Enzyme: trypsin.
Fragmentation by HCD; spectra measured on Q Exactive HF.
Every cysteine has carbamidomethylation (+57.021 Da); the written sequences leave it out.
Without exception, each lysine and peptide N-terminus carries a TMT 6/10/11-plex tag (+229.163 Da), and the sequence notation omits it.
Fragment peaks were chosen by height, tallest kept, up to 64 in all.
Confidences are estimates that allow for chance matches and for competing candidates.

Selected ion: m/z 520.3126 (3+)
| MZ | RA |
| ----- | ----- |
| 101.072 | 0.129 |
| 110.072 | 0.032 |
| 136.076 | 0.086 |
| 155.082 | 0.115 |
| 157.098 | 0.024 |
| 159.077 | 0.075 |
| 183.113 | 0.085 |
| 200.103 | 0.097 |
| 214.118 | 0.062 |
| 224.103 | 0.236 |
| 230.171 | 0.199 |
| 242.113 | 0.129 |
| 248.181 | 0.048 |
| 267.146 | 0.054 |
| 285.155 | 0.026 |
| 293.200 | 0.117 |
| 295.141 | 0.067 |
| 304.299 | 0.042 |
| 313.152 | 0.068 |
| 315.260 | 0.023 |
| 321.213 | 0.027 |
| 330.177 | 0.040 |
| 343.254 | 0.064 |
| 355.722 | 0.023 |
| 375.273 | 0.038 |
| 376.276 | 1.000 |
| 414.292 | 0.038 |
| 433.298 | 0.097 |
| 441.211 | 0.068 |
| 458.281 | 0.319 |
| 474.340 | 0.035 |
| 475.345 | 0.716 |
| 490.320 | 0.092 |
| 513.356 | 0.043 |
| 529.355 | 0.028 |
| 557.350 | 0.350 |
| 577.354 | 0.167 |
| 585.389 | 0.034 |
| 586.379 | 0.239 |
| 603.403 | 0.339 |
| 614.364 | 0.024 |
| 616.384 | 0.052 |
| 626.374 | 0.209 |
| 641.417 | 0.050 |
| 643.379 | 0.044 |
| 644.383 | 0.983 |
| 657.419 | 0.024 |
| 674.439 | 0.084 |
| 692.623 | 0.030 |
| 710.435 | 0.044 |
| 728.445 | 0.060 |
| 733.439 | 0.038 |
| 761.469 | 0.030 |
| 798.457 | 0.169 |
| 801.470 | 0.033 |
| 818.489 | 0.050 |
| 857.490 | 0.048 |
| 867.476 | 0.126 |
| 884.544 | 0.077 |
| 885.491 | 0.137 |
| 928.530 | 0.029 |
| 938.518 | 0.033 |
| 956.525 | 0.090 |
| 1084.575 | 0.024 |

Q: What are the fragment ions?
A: 101.072 -> immonium Q, 155.082 -> PG internal, 159.077 -> SA internal, 200.103 -> AQ internal, 224.103 -> SPG-18 internal, 230.171 -> whole tag, 242.113 -> SPG internal, 313.152 -> PGSA internal, 315.260 -> a1, 343.254 -> b1, 376.276 -> y1, 441.211 -> PGSAQ internal, 458.281 -> b2, 475.345 -> y2, 529.355 -> a3, 557.350 -> b3, 585.389 -> y3-18, 586.379 -> y3-17, 603.403 -> y3, 616.384 -> a4, 626.374 -> b4-18, 644.383 -> b4, 657.419 -> y4-17, 674.439 -> y4, 761.469 -> y5, 798.457 -> b6, 801.470 -> y6-17, 818.489 -> y6, 857.490 -> a7, 867.476 -> b7-18, 885.491 -> b7, 928.530 -> a8, 938.518 -> b8-18, 956.525 -> b8, 1084.575 -> b9

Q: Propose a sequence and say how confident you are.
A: IDVSPGSAQVK (confident, 99%)